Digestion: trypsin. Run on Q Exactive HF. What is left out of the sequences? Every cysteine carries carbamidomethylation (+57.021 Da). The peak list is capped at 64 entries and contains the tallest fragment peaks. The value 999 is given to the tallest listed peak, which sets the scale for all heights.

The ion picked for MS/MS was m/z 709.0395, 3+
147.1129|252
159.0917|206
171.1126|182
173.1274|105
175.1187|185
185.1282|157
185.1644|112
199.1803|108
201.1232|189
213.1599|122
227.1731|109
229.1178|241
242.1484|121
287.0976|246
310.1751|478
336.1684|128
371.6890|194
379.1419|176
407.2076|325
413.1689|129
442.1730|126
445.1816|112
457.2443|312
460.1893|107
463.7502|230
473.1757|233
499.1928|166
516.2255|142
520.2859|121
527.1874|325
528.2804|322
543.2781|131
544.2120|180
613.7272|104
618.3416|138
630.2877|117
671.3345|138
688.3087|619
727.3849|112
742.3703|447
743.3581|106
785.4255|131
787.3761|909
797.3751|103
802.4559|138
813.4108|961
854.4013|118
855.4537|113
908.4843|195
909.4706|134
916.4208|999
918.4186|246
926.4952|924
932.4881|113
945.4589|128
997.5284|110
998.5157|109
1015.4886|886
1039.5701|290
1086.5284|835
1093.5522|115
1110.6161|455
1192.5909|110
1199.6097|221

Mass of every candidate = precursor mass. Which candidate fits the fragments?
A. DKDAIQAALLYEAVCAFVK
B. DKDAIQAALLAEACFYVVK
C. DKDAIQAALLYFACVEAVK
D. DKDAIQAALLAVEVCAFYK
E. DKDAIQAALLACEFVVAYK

D, namely DKDAIQAALLAVEVCAFYK. Matched ions (b and y): 14 for A, 17 for B, 14 for C, 22 for D and 19 for E.

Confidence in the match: confident
Marked peaks: 147.11 (y1 +K); 310.18 (y2 +Y); 457.24 (y3 +F); 528.28 (y4 +A); 688.31 (y5 +C); 787.38 (y6 +V); 916.42 (y7 +E); 1015.49 (y8 +V); 1086.53 (y9 +A); 1199.61 (y10 +L); 543.28 (b5); 671.33 (b6 +Q); 336.17 (b6++); 742.37 (b7 +A); 371.69 (b7++); 813.41 (b8 +A); 407.21 (b8++); 926.50 (b9 +L); 463.75 (b9++); 1039.57 (b10 +L); 520.29 (b10++); 1110.62 (b11 +A); 932.49 (y17-H2O++); 413.17 (b4-NH3); 909.47 (b9-NH3); 171.11 (int AV); 185.13 (int AI); 199.18 (int LL-CO); 201.12 (int VE-CO); 227.17 (int LL); 229.12 (int VE); 242.15 (int IQ); 379.14 (int CAF)